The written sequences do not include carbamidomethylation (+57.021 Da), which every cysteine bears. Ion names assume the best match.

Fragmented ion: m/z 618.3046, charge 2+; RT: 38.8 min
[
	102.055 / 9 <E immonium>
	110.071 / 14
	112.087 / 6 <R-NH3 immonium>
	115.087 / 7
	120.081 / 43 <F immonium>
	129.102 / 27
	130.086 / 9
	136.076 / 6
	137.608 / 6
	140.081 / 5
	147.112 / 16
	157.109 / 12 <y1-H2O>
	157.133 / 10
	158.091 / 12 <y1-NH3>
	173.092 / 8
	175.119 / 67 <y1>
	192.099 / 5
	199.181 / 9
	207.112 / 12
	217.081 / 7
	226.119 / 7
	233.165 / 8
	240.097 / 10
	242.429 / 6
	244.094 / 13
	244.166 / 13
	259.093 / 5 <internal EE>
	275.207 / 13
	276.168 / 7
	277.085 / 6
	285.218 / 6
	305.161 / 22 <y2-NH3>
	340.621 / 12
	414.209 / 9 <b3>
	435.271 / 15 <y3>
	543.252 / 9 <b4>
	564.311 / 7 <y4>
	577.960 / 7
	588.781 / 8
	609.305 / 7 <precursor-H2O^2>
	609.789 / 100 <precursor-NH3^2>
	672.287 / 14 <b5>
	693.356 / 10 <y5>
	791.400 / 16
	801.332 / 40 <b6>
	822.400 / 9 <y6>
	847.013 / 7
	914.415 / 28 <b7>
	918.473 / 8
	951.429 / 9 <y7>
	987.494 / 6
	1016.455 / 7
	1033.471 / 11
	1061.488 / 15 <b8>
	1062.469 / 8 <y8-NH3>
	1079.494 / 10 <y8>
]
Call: RQEEEELFR
Assignment confidence: 99%
Alternatives: none in contention
PTMs: none; Error: +0.3 ppm; Explained intensity: 60%; Bond coverage: 8 of 8; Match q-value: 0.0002; Protein match: GRB10-interacting GYF protein 1 (Gigyf1, Q99MR1); Protein positions: 718-726; Taxon: Mus musculus; Order not shown by the fragments: none

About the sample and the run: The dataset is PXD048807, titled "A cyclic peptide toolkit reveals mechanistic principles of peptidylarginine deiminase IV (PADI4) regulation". Sample: Mus musculus. Sample conditions: strain: E14 mouse embryonic stem cells; material: cell lysate; genotype: stable expression of human PADI4; extract: cyclic peptide pull-down. Cleavage enzyme: trypsin. Which instrument and fragmentation? Q Exactive and HCD.